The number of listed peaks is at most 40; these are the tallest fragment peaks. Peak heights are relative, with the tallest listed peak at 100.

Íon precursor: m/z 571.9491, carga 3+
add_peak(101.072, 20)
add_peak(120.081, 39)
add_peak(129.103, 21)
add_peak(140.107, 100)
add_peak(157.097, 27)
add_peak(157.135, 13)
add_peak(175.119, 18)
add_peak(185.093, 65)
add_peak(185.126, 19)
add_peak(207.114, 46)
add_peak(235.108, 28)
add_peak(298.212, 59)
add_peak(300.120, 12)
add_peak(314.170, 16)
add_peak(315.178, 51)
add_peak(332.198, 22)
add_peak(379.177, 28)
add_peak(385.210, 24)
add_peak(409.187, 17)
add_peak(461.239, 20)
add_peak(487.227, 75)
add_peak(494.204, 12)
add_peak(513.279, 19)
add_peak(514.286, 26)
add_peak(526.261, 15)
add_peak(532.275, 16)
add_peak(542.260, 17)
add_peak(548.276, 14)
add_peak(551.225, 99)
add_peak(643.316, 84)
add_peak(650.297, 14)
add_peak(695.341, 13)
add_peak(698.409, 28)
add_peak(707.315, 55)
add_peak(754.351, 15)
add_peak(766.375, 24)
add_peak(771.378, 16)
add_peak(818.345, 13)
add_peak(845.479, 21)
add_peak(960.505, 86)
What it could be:
- SFFK(prop)EALQGVGDM(ox)GR: 85%
Formula: C75H116N20O24S | Monoisotopic mass: 1712.8192 Da | Mass error: +3.7 ppm | Share of listed intensity explained: 56% | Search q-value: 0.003 | Protein's organism: Homo sapiens | Order taken from the database: S1-F2, F3-E5, L7-Q8, M13-G14
Assignments:
immonium Q	101.072
immonium F	120.081
y1	175.119
a2	207.114
b2	235.108
int EAL	314.170
y3-CH4SO	315.178
y3	379.177
int K(prop)EA	385.210
y8-H2O(2+)	409.187
int FK(prop)E	461.239
y5-CH4SO	487.227
y4	494.204
int FK(prop)EA	532.275
y5	551.225
y7-CH4SO	643.316
y6	650.297
b5	695.341
y7	707.315
b6	766.375
y8-CH4SO	771.378
y8-NH3	818.345

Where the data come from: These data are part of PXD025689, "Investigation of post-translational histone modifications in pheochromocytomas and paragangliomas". The sample was taken from Homo sapiens. Enzyme used for proteolysis: trypsin. MS/MS acquired on Q Exactive HF.